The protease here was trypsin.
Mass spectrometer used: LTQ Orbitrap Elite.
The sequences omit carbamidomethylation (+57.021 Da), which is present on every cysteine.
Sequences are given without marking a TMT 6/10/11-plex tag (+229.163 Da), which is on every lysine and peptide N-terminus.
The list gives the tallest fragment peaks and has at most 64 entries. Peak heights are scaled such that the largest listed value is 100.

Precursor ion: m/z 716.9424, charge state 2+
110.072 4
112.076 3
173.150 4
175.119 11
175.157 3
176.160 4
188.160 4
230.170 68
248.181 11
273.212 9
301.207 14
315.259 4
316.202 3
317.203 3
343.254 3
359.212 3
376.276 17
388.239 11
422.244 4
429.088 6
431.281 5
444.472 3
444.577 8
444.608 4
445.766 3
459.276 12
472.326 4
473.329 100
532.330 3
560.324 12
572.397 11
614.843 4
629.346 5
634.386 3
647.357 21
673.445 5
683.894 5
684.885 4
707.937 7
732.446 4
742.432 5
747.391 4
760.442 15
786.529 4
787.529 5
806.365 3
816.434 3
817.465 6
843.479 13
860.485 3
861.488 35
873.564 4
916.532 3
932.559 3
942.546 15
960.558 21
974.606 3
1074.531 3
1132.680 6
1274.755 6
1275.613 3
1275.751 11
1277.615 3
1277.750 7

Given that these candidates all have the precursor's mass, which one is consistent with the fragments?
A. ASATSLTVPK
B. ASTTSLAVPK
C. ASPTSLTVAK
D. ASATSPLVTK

Candidate A, ASATSLTVPK. The b and y ion matches total 16 for A, 8 for B, 4 for C and 10 for D.

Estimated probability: 0.99
Assigned peaks:
cleaved tag: 230.170
a1: 273.212
b1: 301.207
y1: 376.276
b2: 388.239
a3: 431.281
b3: 459.276
y2: 473.329
a4: 532.330
b4: 560.324
y3: 572.397
b5-H2O: 629.346
b5: 647.357
y4: 673.445
precursor-H2O++: 707.937
a6: 732.446
b6-H2O: 742.432
b6: 760.442
y5: 786.529
b7-H2O: 843.479
b7: 861.488
y6: 873.564
a8: 932.559
b8-H2O: 942.546
b8: 960.558
y7: 974.606
y9: 1132.680